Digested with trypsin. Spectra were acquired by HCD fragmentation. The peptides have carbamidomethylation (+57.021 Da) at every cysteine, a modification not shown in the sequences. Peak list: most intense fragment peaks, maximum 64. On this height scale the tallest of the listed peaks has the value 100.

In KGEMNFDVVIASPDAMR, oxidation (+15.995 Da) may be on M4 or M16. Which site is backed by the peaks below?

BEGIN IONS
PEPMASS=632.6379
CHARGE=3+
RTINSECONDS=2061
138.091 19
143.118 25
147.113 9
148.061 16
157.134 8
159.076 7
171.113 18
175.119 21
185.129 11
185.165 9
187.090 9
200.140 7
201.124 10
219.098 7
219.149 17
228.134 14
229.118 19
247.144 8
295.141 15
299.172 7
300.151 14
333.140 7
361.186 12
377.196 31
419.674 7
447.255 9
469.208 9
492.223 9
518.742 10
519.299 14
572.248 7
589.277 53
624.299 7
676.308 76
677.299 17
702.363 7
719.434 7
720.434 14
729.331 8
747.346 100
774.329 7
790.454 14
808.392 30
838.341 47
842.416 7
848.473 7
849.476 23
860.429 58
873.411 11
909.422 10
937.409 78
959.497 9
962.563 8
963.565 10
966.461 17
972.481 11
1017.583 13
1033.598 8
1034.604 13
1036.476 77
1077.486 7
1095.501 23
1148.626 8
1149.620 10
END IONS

Agreement with y7+ at 747.346, b8+ at 937.409 and b9+ at 1036.476 is found for M4 but not for M16. The modification is assigned to M4: KGEM(ox)NFDVVIASPDAMR.

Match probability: 99%
Fragment assignments:
ion	m/z
y1+ +R	175.12
y3+ +AM	377.20
y4+ +D	492.22
y5+ +P	589.28
y5++	295.14
y6+ +S	676.31
y7+ +A	747.35
y8+ +I	860.43
y9+ +V	959.50
b7+	838.34
b7++	419.67
b8+ +V	937.41
b8++	469.21
b9+ +V	1036.48
b9++	518.74
y5-NH3+	572.25
y7-H2O+	729.33
y8-H2O+	842.42
b8-CH4SO+	873.41
b9-CH4SO+	972.48
int(IA-CO)	157.13
int(AS)	159.08
int(IA)	185.13